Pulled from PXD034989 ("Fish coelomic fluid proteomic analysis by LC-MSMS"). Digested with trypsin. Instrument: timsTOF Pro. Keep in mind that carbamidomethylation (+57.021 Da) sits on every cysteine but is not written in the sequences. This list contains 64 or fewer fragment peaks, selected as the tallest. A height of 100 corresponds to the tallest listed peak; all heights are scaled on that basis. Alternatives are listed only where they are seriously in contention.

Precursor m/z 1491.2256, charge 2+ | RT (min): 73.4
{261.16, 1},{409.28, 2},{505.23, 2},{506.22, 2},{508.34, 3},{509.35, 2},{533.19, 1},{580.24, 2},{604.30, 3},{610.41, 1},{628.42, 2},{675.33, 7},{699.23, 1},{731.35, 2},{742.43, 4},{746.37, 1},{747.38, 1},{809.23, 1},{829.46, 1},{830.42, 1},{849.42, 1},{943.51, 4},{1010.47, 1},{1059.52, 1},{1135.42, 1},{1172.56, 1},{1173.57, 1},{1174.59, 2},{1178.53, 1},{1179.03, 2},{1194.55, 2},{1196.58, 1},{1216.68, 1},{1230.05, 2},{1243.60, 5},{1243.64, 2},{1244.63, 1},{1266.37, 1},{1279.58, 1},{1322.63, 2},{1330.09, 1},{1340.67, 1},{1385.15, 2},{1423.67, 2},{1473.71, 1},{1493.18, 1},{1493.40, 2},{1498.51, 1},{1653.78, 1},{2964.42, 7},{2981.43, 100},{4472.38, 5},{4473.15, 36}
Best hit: VILTVTDSNDNAPAFTQPSYTAAVDENK
Confidence: confident
Could also be: none found
Modifications: none
Mass error: +2.2 ppm
Matched intensity: 62%
Bond coverage: 16 of 27
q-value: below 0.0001
Protein match: Cadherin domain-containing protein (A0A8C9Z9I4)
Location: 277-304
Residues whose order the peaks leave open: V1-I2, L3-D7, D10-N11, A14-F15, P18-S19, Y20-T21, D25-E26, N27-K28
Labelled peaks:
{261.16, 1} y2,{409.28, 2} b4-H2O,{505.23, 2} y4,{506.22, 2} none,{508.34, 3} b5-H2O,{509.35, 2} none,{533.19, 1} none,{580.24, 2} none,{604.30, 3} y5,{610.41, 1} none,{628.42, 2} none,{675.33, 7} y6,{699.23, 1} none,{731.35, 2} none,{742.43, 4} b7,{746.37, 1} y7,{747.38, 1} none,{809.23, 1} none,{829.46, 1} b8,{830.42, 1} none,{849.42, 1} none,{943.51, 4} b9,{1010.47, 1} y9,{1059.52, 1} none,{1135.42, 1} none,{1172.56, 1} b11,{1173.57, 1} b11 M+1,{1174.59, 2} none,{1178.53, 1} none,{1179.03, 2} none,{1194.55, 2} y11,{1196.58, 1} none,{1216.68, 1} none,{1230.05, 2} none,{1243.60, 5} b12,{1243.64, 2} none,{1244.63, 1} none,{1266.37, 1} none,{1279.58, 1} none,{1322.63, 2} y12,{1330.09, 1} none,{1340.67, 1} b13,{1385.15, 2} y26++,{1423.67, 2} y13,{1473.71, 1} none,{1493.18, 1} none,{1493.40, 2} none,{1498.51, 1} none,{1653.78, 1} none,{2964.42, 7} none,{2981.43, 100} precursor,{4472.38, 5} none,{4473.15, 36} none